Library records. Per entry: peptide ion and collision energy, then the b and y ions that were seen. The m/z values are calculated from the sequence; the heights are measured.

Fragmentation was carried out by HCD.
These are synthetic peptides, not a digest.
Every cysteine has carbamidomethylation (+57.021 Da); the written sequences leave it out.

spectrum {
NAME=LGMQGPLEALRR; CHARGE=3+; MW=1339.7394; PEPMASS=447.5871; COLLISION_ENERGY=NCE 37
MZ Intensity annotation
171.113 0.150 b_2
175.119 0.620 y_1
258.174 0.120 y_4^2
302.153 0.010 b_3
322.696 0.050 y_5^2
331.220 0.030 y_2
379.238 0.040 y_6^2
427.764 0.320 y_7^2
430.212 0.010 b_4
444.304 0.030 y_3
456.275 0.960 y_8^2
515.341 0.130 y_4
520.304 0.400 y_9^2
585.824 0.270 y_10^2
614.335 1.000 y_11^2
644.384 0.090 y_5
757.468 0.050 y_6
854.521 0.060 y_7
911.542 0.110 y_8
1039.601 0.020 y_9
}

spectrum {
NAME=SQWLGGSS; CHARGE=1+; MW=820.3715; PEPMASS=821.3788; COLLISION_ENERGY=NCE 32
MZ Intensity annotation
193.082 0.030 y_2
216.098 1.000 b_2
307.125 0.050 y_4
402.177 0.750 b_3
420.209 0.140 y_5
515.261 0.120 b_4
572.283 0.040 b_5
606.288 0.110 y_6
629.304 0.030 b_6
}

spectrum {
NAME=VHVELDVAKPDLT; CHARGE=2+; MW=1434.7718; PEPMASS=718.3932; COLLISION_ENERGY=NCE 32
MZ Intensity annotation
233.150 0.030 y_2
237.135 1.000 b_2
336.203 0.370 b_3
445.229 0.250 y_4
465.246 0.140 b_4
573.324 0.110 y_5
578.330 0.070 b_5
602.322 0.030 b_11^2
644.361 0.060 y_6
658.864 0.020 b_12^2
668.859 0.140 y_12^2
693.357 0.150 b_6
743.430 0.050 y_7
792.425 0.090 b_7
858.457 0.050 y_8
863.462 0.100 b_8
971.541 0.050 y_9
991.557 0.020 b_9
1100.583 0.090 y_10
1199.652 0.140 y_11
}

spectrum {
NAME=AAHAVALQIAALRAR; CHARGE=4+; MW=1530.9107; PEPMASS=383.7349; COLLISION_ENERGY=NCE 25
MZ Intensity annotation
175.119 0.020 y_1
257.505 0.010 y_7^3
261.145 0.010 b_6^2
280.140 0.030 b_3
293.693 0.050 y_5^2
317.687 0.040 b_7^2
329.211 0.400 y_6^2
337.886 0.030 y_9^3
351.178 0.070 b_4
381.716 0.030 b_8^2
385.753 1.000 y_7^2
449.783 0.830 y_8^2
506.325 0.090 y_9^2
521.283 0.480 b_6
541.843 0.020 y_10^2
634.367 0.110 b_7
657.415 0.010 y_6
762.426 0.040 b_8
}

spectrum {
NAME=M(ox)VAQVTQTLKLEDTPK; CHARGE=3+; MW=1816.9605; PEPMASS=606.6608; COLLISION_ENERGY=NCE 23
MZ Intensity annotation
244.166 0.050 y_2
247.111 0.330 b_2
318.148 0.180 b_3
345.213 0.090 y_3
415.735 0.010 y_7^2
446.207 0.040 b_4
460.240 0.020 y_4
522.800 0.020 y_9^2
545.275 0.030 b_5
586.830 0.030 y_10^2
589.283 0.020 y_5
637.354 0.220 y_11^2
686.888 0.170 y_12^2
702.367 0.020 y_6
737.385 0.020 b_13^2
750.917 0.310 y_13^2
786.436 1.000 y_14^2
830.462 0.010 y_7
835.970 0.070 y_15^2
}

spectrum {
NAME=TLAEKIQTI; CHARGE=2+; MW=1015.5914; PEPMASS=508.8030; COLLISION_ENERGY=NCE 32
MZ Intensity annotation
132.102 0.270 y_1
215.139 0.740 b_2
233.150 0.220 y_2
286.176 0.080 b_3
361.208 0.100 y_3
415.219 0.050 b_4
474.292 0.030 y_4
543.314 0.060 b_5
602.387 0.180 y_5
656.398 0.070 b_6
731.430 0.180 y_6
784.456 0.300 b_7
802.467 1.000 y_7
885.504 0.020 b_8
915.551 0.020 y_8
}

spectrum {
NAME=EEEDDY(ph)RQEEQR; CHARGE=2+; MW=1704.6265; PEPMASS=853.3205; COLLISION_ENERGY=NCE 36
MZ Intensity annotation
175.119 0.340 y_1
259.092 0.090 b_2
303.178 0.640 y_2
423.215 0.020 y_6^2
432.220 0.220 y_3
544.730 1.000 y_7^2
561.263 0.150 y_4
602.243 0.440 y_8^2
659.757 0.130 y_9^2
689.321 0.190 y_5
724.278 0.120 y_10^2
788.799 0.050 y_11^2
1017.320 0.020 b_7
1145.378 0.010 b_8
1274.421 0.040 b_9
1403.464 0.060 b_10
1531.522 0.050 b_11
}

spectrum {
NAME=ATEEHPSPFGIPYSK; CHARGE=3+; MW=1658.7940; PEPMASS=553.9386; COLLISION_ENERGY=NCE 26
MZ Intensity annotation
147.113 0.020 y_1
173.092 0.270 b_2
234.145 0.120 y_2
247.634 0.220 y_4^2
304.176 0.010 y_5^2
376.664 0.040 b_7^2
397.208 0.050 y_3
425.190 0.040 b_8^2
454.747 0.320 y_8^2
494.261 1.000 y_4
498.725 0.010 b_9^2
527.235 0.070 b_10^2
546.790 0.080 y_10^2
568.236 0.080 b_5
607.345 0.050 y_5
615.319 0.110 y_11^2
664.366 0.360 y_6
679.841 0.120 y_12^2
744.362 0.700 y_13^2
752.321 0.140 b_7
794.886 0.470 y_14^2
811.435 0.120 y_7
908.488 0.200 y_8
1053.464 0.280 b_10
1092.572 0.200 y_10
1166.548 0.050 b_11
}

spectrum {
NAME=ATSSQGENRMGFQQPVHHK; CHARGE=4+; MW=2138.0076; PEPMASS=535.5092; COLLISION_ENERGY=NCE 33
MZ Intensity annotation
147.113 0.110 y_1
173.092 0.420 b_2
211.119 0.010 y_3^2
284.172 0.380 y_2
309.180 0.190 y_5^2
421.231 0.280 y_3
466.215 0.010 b_9^2
475.215 0.010 b_5
520.299 0.080 y_4
555.607 0.090 y_14^3
560.246 0.020 b_11^2
598.294 0.070 y_15^3
617.352 1.000 y_5
627.304 0.100 y_16^3
656.315 0.040 y_17^3
682.854 0.020 y_11^2
739.875 0.180 y_12^2
745.410 0.050 y_6
804.397 0.120 y_13^2
810.365 0.020 b_15^2
832.907 0.920 y_14^2
873.469 0.020 y_7
896.937 0.170 y_15^2
931.423 0.020 b_9
940.453 0.080 y_16^2
}

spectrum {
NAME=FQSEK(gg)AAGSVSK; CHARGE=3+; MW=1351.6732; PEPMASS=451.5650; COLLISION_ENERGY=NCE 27
MZ Intensity annotation
147.113 0.070 y_1
234.145 0.290 y_2
274.656 0.040 y_6^2
276.134 0.580 b_2
310.174 0.020 y_7^2
333.213 0.080 y_3
363.166 0.080 b_3
367.677 0.070 b_5^2
403.196 0.050 b_6^2
420.245 0.130 y_4
431.243 0.260 y_8^2
438.714 0.020 b_7^2
477.267 0.930 y_5
492.209 0.100 b_4
495.764 0.020 y_9^2
539.280 0.390 y_10^2
548.304 1.000 y_6
603.310 0.050 y_11^2
619.341 0.670 y_7
734.347 0.040 b_5
805.384 0.040 b_6
861.479 0.080 y_8
}

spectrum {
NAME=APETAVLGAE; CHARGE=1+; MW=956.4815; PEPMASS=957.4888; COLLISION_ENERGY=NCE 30
MZ Intensity annotation
148.060 0.040 y_1
169.097 0.100 b_2
219.098 0.050 y_2
276.119 0.070 y_3
298.140 0.200 b_3
389.203 0.130 y_4
399.187 0.770 b_4
470.225 0.850 b_5
488.271 0.050 y_5
559.309 0.040 y_6
569.293 1.000 b_6
682.377 0.280 b_7
739.398 0.190 b_8
810.436 0.130 b_9
}

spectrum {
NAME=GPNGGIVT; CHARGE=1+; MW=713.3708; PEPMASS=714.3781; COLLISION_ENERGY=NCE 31
MZ Intensity annotation
219.134 0.246 y_2
269.124 0.228 b_3
326.146 0.456 b_4
383.167 0.351 b_5
496.251 1.000 b_6
595.320 0.544 b_7
}

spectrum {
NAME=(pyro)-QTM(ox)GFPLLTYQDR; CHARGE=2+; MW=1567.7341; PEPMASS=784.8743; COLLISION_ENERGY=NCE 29
MZ Intensity annotation
175.119 0.050 y_1
290.146 0.010 y_2
360.122 0.260 b_3
417.144 0.690 b_4
418.204 0.030 y_3
503.272 0.060 y_8^2
564.212 0.110 b_5
581.268 0.090 y_4
661.265 0.020 b_6
682.315 0.190 y_5
774.349 0.010 b_7
795.400 0.150 y_6
908.484 0.030 y_7
1005.536 1.000 y_8
1209.626 0.030 y_10
}